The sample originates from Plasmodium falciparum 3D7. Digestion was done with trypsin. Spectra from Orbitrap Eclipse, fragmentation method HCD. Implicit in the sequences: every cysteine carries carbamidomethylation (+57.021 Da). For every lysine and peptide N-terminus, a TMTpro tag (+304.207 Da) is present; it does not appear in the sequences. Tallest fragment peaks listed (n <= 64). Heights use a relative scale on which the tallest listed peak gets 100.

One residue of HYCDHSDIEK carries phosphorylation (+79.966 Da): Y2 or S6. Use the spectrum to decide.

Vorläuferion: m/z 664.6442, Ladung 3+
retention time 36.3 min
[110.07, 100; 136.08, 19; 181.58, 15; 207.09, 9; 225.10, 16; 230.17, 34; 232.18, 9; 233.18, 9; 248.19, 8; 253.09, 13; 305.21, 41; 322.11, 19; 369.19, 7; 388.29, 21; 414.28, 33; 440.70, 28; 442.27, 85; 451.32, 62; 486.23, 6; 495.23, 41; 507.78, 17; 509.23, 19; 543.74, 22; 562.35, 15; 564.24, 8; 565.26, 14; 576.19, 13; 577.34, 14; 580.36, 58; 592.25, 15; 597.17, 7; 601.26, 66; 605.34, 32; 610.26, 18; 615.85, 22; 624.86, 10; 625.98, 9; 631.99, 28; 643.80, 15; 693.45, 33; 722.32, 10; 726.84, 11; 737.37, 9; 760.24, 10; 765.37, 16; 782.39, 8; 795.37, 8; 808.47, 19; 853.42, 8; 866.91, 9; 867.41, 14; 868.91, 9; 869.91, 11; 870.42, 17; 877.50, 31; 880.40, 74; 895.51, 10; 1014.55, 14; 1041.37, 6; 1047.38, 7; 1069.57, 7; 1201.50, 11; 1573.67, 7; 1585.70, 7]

The modification is assigned to S6: HYCDHS(ph)DIEK. Checked against b4^2 at 440.70, b2 at 605.34 and b4 at 880.40: S6 fits, no fit for Y2.

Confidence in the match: 0.99
Fragment annotation: imm(H) = 110.07, imm(Y) = 136.08, int(DH-CO) = 225.10, int(DH) = 253.09, cleaved tag = 305.21, a1 = 414.28, b4^2 = 440.70, b1 = 442.27, y1 = 451.32, y6-H3PO4^2 = 507.78, b5^2 = 509.23, b6-H3PO4^2 = 543.74, y2-H2O = 562.35, int(YCDH) = 576.19, a2 = 577.34, y2 = 580.36, b7-H3PO4^2 = 601.26, b2 = 605.34, prec-H3PO4^3 = 631.99, y3 = 693.45, b9-H3PO4^2 = 722.32, y9-H3PO4^2 = 726.84, a3 = 737.37, b3 = 765.37, y4 = 808.47, y5-H3PO4 = 877.50, b4 = 880.40, y6-H3PO4 = 1014.55, b7-H3PO4 = 1201.50